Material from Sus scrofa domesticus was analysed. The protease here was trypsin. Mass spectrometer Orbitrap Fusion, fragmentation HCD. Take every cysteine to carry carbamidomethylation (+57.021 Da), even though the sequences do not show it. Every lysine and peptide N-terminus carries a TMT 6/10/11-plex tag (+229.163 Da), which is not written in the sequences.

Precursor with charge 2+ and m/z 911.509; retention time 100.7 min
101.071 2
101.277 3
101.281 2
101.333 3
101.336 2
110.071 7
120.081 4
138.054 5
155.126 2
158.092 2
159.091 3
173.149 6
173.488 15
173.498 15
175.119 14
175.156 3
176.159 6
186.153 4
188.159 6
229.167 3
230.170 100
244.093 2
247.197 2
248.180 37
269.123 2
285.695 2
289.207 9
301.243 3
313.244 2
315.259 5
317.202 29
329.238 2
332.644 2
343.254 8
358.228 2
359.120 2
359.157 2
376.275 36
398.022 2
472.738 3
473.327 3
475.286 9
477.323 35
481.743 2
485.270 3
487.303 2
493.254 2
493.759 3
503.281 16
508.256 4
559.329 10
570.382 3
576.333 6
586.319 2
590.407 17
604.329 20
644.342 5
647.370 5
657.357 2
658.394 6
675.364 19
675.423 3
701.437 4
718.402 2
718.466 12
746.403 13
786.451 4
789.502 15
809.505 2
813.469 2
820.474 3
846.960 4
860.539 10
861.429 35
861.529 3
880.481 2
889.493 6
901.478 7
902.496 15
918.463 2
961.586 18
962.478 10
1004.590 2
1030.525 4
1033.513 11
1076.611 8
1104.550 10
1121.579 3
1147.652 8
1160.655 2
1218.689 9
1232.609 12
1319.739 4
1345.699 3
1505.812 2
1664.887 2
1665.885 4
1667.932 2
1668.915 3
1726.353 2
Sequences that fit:
  SWTAADTAAQITK | 99%
Modified residues: only the fixed ones
Theoretical neutral mass: 1821.0038 Da
Backbone bonds with an ion: 12 of 12
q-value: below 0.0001
Assignments: immonium Q at 101.071; immonium W at 159.091; intact tag at 230.170; a1 at 289.207; b1 at 317.202; int. TAAD at 359.157; y1 at 376.275; a2 at 475.286; y2 at 477.323; b2-H2O at 485.270; b2 at 503.281; a3 at 576.333; b3-H2O at 586.319; y3 at 590.407; b3 at 604.329; a4 at 647.370; b4-H2O at 657.357; b4 at 675.364; y4-NH3 at 701.437; y4 at 718.466; b5 at 746.403; y5 at 789.502; y6 at 860.539; b6 at 861.429; parent-H2O^2 at 902.496; y7 at 961.586; b7 at 962.478; b8 at 1033.513; y8 at 1076.611; b9 at 1104.550; y9 at 1147.652; y10 at 1218.689; b10 at 1232.609; y11 at 1319.739; b11 at 1345.699; y12 at 1505.812